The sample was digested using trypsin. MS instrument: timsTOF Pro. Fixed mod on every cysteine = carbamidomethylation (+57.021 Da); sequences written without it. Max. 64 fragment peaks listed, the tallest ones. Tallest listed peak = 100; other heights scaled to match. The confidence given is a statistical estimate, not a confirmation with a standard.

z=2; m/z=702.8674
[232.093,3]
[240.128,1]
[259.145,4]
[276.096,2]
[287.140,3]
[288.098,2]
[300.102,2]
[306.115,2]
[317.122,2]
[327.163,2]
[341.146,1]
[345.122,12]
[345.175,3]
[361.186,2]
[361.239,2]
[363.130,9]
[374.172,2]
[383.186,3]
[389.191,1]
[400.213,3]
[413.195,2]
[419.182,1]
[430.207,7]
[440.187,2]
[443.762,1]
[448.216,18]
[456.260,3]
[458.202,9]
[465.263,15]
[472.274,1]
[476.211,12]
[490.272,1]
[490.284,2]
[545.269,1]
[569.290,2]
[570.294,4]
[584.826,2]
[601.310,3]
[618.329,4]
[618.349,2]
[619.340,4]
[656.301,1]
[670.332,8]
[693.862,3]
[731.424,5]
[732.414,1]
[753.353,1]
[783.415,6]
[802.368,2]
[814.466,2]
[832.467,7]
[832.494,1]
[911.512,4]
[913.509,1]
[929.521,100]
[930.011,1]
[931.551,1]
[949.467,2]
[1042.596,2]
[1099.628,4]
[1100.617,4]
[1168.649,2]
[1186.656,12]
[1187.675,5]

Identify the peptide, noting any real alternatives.
SMSGLPTLQETLK, secure

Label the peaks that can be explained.
276.096 is int. MSG, 288.098 is b3-H2O, 306.115 is b3, 345.122 is b4-H2O, 361.239 is y3, 363.130 is b4, 448.216 is a5, 456.260 is y8-H2O++, 458.202 is b5-H2O, 465.263 is y8++, 472.274 is y4-H2O, 476.211 is b5, 490.284 is y4, 569.290 is int. PTLQE, 584.826 is y11-H2O++, 601.310 is y5-NH3, 618.349 is y5, 656.301 is b7-H2O, 670.332 is int. PTLQET, 693.862 is precursor-H2O++, 731.424 is y6, 814.466 is y7-H2O, 832.467 is y7, 911.512 is y8-H2O, 929.521 is y8, 1042.596 is y9, 1099.628 is y10, 1168.649 is y11-H2O, 1186.656 is y11

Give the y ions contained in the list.
y3, y4, y5, y6, y7, y8, y9, y10 and y11.

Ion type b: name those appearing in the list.
b3, b4 and b5.

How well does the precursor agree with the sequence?
Compared with the calculated m/z (702.8738), the error amounts to -9.1 ppm.